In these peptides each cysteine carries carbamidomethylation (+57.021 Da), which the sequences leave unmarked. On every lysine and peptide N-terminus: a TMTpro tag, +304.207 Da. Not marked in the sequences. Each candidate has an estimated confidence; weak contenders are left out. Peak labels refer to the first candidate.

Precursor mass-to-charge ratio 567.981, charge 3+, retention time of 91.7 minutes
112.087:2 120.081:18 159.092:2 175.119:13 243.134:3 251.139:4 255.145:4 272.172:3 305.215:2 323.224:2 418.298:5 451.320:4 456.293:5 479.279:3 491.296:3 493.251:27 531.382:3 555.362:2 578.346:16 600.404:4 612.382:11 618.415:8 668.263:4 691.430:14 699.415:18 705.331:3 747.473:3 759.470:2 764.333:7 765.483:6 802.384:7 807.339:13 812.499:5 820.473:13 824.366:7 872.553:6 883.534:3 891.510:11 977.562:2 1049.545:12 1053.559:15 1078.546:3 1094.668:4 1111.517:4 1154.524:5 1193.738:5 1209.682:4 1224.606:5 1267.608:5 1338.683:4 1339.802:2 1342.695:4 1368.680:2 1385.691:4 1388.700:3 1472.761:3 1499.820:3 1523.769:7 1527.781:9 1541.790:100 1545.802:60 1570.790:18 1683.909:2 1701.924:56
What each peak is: no ion series assigned
Hits: none found

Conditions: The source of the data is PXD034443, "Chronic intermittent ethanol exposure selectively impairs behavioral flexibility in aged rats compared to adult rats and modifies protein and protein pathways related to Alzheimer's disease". The sample was prepared from Rattus norvegicus. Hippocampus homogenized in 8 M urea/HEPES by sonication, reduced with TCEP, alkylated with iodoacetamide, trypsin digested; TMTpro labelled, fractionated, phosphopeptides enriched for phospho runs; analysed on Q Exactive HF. The digestion used trypsin. The data come from Q Exactive HF.